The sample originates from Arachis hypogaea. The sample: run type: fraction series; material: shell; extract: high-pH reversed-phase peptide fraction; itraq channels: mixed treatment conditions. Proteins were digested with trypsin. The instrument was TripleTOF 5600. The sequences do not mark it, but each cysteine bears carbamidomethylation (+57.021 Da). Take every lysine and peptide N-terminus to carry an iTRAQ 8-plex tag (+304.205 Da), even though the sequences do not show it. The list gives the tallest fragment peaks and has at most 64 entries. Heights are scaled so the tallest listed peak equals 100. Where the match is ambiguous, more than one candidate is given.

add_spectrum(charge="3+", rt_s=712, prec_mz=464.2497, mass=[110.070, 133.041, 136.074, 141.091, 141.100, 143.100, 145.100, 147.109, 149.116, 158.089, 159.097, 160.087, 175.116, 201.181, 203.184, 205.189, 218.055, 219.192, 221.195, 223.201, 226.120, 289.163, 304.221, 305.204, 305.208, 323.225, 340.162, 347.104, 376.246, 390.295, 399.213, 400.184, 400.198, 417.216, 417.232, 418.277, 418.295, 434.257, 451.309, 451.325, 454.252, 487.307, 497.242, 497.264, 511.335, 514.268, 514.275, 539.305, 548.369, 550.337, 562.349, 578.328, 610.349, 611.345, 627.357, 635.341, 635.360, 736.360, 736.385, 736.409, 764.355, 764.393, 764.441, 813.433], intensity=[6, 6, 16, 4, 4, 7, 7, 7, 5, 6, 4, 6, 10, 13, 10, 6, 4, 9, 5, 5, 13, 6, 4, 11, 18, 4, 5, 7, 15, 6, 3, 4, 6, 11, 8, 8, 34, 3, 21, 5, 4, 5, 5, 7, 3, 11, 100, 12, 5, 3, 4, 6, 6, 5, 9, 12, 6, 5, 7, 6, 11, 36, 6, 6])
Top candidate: LCGEIPQGGR (prob. 99%)
Mods: only the fixed ones
Chemical formula: C51[13C]7H99N18[15N]O18S
Calculated mass: 1389.7341 Da
Error: -4.9 ppm
Bonds covered: 8 of 9
Precursor neutral mass: 1389.727 Da
Order not fixed by the main ion series: none
Peaks accounted for: 175.116 y1, 289.163 y3, 417.216 y4, 514.275 y5, 627.357 y6, 813.433 y8, 418.295 b1, 578.328 b2, 635.341 b3, 764.393 b4, 399.213 y4-H2O, 400.198 y4-NH3, 497.242 y5-NH3, 390.295 a1, 550.337 a2, 226.120 internal PQ, 340.162 internal PQGG, 347.104 internal CGE